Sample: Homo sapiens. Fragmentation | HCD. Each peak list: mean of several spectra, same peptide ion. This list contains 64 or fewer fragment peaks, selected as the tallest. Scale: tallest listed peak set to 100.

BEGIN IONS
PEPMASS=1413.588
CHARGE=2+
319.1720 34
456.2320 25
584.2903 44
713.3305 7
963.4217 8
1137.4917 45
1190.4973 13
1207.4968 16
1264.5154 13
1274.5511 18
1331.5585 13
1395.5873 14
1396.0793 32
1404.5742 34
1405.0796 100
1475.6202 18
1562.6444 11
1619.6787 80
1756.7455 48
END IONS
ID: SSSGQSSGYTQHGSGSGHSSSYEQHGSR
ID confidence: good
Modified residues: none; Matched intensity: 92%; Bonds covered: 13 of 27
Fragment annotation:
* 319.17 = y3
* 456.23 = y4
* 584.29 = y5
* 713.33 = y6
* 963.42 = y8
* 1137.49 = y10
* 1274.55 = y11
* 1331.56 = y12
* 1475.62 = y14
* 1562.64 = y15
* 1619.68 = y16
* 1756.75 = y17
* 1190.50 = y23²⁺
* 1207.50 = b12
* 1264.52 = b13
* 1404.57 = precursor-H2O²⁺
* 1405.08 = precursor-NH3²⁺